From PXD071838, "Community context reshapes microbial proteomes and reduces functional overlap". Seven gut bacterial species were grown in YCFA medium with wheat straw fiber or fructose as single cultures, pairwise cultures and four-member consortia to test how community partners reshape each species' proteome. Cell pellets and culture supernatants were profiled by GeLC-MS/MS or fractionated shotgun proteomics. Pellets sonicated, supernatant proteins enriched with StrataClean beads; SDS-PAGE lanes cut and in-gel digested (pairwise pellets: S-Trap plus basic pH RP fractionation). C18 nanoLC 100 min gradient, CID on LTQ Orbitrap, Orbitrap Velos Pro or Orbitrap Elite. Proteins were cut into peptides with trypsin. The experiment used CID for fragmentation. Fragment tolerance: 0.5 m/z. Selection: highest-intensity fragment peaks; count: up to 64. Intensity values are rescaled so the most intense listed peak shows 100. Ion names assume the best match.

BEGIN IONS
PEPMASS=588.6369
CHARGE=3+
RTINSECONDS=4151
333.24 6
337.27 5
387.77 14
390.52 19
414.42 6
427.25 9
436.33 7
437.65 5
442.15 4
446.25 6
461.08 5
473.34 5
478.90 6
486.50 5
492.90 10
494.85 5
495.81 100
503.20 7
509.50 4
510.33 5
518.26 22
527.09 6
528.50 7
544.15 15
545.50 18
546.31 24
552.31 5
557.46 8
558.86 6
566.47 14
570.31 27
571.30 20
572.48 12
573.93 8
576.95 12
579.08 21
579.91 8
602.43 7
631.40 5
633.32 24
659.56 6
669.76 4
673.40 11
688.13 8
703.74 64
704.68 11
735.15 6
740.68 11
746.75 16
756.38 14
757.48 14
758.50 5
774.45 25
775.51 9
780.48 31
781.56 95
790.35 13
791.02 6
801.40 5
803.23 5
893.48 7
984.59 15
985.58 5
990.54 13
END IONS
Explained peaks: 518.26 is y5, 633.32 is y6, 780.48 is y7, 893.48 is y8, 990.54 is y9, 495.81 is y9 2+, 546.31 is y10 2+, 631.40 is y12 2+, 790.35 is y15 2+, 503.20 is b5, 602.43 is b6, 673.40 is b7, 774.45 is b8, 387.77 is b8 2+, 436.33 is b9 2+, 984.59 is b10, 492.90 is b10 2+, 566.47 is b11 2+, 688.13 is b14 2+, 781.56 is y15-H2O 2+, 427.25 is b9-H2O 2+, 557.46 is b11-H2O 2+, 775.51 is b8 13C, 985.58 is b10 13C
Possible peptides:
1. ALGFNVATPIFDGANEK: very high
Modifications: none
Monoisotopic mass: 1762.8890 Da
Explained intensity: 54%
Bond coverage: 10 of 16
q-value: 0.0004
Organism: Butyrivibrio fibrisolvens
Neutral mass: 1762.889 Da
Residues the ladder does not order: A1-L2, G3-N5, G13-A14, N15-K17